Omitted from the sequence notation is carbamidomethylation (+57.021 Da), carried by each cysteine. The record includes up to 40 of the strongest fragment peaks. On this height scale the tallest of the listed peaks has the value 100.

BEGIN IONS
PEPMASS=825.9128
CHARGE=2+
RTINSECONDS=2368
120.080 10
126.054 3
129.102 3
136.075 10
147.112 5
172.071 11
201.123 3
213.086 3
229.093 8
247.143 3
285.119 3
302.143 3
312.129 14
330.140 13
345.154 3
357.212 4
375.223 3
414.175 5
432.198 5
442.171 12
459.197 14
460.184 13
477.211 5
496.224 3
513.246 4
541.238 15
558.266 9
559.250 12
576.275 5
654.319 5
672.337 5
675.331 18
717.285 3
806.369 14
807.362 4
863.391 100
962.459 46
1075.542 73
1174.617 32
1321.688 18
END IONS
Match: NGGTFVLVGMGQDEVK (99%)
Mods: none; Calculated mass: 1649.8083 Da; Precursor error: +1.7 ppm; Matched intensity: 85%; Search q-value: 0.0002
Peak assignments: y1 at 147.112, y3 at 375.223, y6 at 675.331, y7 at 806.369, y8 at 863.391, y8^2 at 432.198, y9 at 962.459, y10 at 1075.542, y11 at 1174.617, y12 at 1321.688, b2 at 172.071, b3 at 229.093, b4 at 330.140, b5 at 477.211, b6 at 576.275, y1-18 at 129.102, y3-18 at 357.212, b4-18 at 312.129, b5-18 at 459.197, b5-17 at 460.184, b6-18 at 558.266, b6-17 at 559.250, b7-17 at 672.337, a4 at 302.143, int FV at 247.143, Imm-F at 120.080

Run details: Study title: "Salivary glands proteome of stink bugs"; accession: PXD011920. Comparative proteomics of salivary glands from two phytophagous stink bugs, the invasive brown marmorated stink bug and the native southern green stink bug, to characterise salivary proteins potentially involved in plant-insect interactions. Salivary glands were dissected from mature females of each species and analysed by LC-MS/MS. Sample conditions: material: salivary glands (mature females); extract: soluble protein, trypsin digest. Protease used: trypsin. The measurements were made on Q Exactive Plus.